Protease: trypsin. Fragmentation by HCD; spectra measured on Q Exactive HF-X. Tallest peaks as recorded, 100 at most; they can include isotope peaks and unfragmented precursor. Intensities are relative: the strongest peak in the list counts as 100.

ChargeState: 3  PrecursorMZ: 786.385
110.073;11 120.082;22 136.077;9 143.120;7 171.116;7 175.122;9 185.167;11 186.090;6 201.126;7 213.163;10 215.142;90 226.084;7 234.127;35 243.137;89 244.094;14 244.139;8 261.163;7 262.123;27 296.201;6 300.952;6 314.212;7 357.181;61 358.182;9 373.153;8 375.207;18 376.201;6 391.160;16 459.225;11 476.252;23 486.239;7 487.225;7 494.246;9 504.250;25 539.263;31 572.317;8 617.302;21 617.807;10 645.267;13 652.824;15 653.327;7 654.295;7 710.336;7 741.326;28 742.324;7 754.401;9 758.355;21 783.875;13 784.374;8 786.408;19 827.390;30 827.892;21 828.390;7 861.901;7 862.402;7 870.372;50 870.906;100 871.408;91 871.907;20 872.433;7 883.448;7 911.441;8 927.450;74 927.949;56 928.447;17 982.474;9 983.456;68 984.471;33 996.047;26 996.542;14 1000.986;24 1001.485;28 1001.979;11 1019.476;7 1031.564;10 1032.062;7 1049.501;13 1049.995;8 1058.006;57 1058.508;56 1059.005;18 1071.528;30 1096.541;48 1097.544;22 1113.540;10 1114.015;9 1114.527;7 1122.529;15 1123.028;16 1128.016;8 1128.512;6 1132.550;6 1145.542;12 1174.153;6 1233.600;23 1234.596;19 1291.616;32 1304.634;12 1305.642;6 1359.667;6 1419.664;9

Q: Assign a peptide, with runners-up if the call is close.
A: IENFLSSFDAHLIESDYNSR (secure)

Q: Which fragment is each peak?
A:
mz,ion
110.073,H immonium
120.082,F immonium
136.077,Y immonium
175.122,y1
201.126,internal LS
215.142,a2
226.084,internal EN-H2O
234.127,internal NF-CO
243.137,b2
244.094,internal EN
244.139,b2+i
261.163,internal FL
262.123,internal NF
357.181,b3
358.182,b3+i
375.207,internal NFL
376.201,y3
486.239,b4-H2O
487.225,b4-NH3
504.250,b4
539.263,y4
617.302,y10^2
617.807,y10^2+i
652.824,y11^2
653.327,y11^2+i
654.295,y5
710.336,y12^2
741.326,y6
742.324,y6+i
783.875,y13^2
784.374,y13^2+i
827.390,y14^2
827.892,y14^2+i
828.390,y14^2+2i
861.901,y15-H2O^2
862.402,y15-H2O^2+i
870.372,y7
870.906,y15^2
871.408,y15^2+i
871.907,y15^2+2i
927.450,y16^2
927.949,y16^2+i
928.447,y16^2+2i
982.474,b17-H2O^2
983.456,y8
1000.986,y17^2
1001.485,y17^2+i
1001.979,y17^2+2i
1049.501,y18-NH3^2
1049.995,y18-NH3^2+i
1058.006,y18^2
1058.508,y18^2+i
1059.005,y18^2+2i
1096.541,y9
1097.544,y9+i
1114.015,y19-NH3^2
1122.529,y19^2
1123.028,y19^2+i
1233.600,y10
1234.596,y10+i
1304.634,y11
1305.642,y11+i
1419.664,y12
Likely interfering peptide: VLTLYAFSTENWK (2+, m/z 786.42): b2 213.163, b3 314.212, y7 911.441, y9 1145.542, y11 1359.667